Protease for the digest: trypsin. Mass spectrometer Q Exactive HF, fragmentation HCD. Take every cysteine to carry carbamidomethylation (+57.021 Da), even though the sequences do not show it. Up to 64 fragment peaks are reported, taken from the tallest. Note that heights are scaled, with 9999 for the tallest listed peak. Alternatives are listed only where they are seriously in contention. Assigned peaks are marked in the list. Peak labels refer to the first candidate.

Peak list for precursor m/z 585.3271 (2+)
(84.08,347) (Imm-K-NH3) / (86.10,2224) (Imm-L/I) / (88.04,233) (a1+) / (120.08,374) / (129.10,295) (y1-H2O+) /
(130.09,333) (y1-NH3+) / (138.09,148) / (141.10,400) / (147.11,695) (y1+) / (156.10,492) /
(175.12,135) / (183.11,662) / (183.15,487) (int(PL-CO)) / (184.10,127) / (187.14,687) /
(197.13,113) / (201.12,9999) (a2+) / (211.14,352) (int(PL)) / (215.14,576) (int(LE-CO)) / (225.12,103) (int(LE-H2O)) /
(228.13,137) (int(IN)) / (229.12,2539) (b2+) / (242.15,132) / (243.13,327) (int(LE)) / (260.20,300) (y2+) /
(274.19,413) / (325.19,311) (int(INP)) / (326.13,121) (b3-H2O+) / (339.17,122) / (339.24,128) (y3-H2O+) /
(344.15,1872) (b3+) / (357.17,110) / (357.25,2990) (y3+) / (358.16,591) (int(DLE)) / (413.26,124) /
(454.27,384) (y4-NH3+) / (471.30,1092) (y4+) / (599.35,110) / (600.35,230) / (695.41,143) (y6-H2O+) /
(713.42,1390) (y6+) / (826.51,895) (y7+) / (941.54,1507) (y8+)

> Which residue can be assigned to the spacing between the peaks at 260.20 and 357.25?
Gap of 97.05 observed, consistent with residue mass 97.05 for proline (P).

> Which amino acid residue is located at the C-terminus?
Residue: lysine (K).

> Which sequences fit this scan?
* DLDLEINPLK (0.99)

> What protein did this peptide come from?
Ras-GAP domain-containing protein (SMACR_06397, A0A8S8ZC67), residues 251 to 260.